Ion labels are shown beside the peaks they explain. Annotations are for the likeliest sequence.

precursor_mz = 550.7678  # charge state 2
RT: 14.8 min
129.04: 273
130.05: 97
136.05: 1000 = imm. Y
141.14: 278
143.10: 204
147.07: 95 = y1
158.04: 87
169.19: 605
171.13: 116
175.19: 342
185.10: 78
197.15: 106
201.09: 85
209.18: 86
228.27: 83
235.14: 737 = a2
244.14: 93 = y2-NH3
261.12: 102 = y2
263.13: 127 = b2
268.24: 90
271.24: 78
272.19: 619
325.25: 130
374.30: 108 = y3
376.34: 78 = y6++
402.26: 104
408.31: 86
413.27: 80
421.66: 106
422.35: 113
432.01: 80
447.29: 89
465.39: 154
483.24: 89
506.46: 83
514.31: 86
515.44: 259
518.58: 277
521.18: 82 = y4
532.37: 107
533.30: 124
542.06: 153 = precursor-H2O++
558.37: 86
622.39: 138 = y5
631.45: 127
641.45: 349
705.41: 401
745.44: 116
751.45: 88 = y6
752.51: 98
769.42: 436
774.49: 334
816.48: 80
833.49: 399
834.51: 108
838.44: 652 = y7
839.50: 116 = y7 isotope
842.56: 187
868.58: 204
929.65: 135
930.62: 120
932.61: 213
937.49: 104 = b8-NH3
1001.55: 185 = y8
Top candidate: VYSETM(ox)INK (99%)
Modified residues: oxidation on M6; Monoisotopic mass: 1099.5220 Da; Error: -0.8 ppm; Share of listed intensity explained: 31%; Cleavages seen: 8 of 8; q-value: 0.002; Stretches of unproven order: none

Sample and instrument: In terms of species, the sample is from Buchnera aphidicola str. APS (Acyrthosiphon pisum). Proteolytic enzyme: trypsin. The experiment used Orbitrap Fusion as its mass spectrometer. Expect fragment mass errors of up to 0.5 m/z.